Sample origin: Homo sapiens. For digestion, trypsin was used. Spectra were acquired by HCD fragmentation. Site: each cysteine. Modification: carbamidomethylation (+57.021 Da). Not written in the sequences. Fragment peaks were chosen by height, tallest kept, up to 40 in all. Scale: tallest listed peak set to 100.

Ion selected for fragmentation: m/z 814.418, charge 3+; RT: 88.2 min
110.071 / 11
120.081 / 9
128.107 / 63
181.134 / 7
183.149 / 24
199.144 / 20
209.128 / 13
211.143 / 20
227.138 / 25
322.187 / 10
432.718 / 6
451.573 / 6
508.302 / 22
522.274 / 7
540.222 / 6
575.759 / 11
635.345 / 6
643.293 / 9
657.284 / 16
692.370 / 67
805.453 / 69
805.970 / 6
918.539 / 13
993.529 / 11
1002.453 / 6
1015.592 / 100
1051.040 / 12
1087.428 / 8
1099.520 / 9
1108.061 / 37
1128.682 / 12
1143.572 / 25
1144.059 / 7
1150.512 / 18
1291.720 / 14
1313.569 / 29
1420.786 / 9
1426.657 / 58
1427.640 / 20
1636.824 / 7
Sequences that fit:
#1 [+42.0106]-IANDNSLNHEYLPILGLAEFR | confident
Mods: acetylation on the N-terminus
Calculated monoisotopic mass: 2440.2387 Da
Bonds covered: 15 of 20
Protein's organism: Homo sapiens
Precursor neutral mass: 2440.232 Da
Annotation:
immonium H 110.071
immonium F 120.081
a1 128.107
internal-LP-CO 183.149
a2 199.144
b2-H2O 209.128
internal-LP 211.143
b2 227.138
y2 322.187
y9++ 508.302
y4 522.274
b10++ 575.759
y5 635.345
b6 657.284
y6 692.370
y7 805.453
y8 918.539
y17++ 993.529
y9 1015.592
y18++ 1051.040
y19++ 1108.061
y10 1128.682
y20++ 1143.572
b10 1150.512
y11 1291.720
b11 1313.569
y12 1420.786
b12 1426.657
b14 1636.824